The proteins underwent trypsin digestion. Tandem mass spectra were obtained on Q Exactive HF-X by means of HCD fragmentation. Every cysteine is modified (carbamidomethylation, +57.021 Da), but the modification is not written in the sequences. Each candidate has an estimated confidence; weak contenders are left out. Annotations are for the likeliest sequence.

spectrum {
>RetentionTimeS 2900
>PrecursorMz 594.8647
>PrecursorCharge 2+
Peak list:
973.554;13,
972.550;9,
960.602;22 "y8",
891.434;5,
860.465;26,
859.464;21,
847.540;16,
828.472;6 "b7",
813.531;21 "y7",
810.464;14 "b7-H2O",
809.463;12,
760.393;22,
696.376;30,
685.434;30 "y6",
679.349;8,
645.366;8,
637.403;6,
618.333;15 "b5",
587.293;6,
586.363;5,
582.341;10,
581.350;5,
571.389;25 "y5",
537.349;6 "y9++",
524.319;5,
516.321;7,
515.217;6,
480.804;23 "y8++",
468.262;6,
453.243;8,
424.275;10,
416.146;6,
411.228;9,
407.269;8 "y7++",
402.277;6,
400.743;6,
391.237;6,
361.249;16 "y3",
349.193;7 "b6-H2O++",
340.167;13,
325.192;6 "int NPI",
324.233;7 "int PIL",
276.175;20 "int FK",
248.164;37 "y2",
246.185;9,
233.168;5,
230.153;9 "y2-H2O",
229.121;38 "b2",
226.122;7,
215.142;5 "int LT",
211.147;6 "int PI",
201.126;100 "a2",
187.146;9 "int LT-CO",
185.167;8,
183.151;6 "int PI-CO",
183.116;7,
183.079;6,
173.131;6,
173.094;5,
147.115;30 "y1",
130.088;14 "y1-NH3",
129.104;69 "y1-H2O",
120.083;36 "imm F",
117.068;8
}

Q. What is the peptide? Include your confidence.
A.
1. DIFKNPILTK (prob. 99%)

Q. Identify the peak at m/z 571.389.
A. m/z 571.389 is identified as y5, representing the last 5 residues (PILTK), charge 1+.

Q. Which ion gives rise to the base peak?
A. m/z 201.126 represents a2, namely the first 2 residues (DI), charge 1+, minus CO.

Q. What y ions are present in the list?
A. y1, y2, y3, y5, y6, y7, y8 and y9.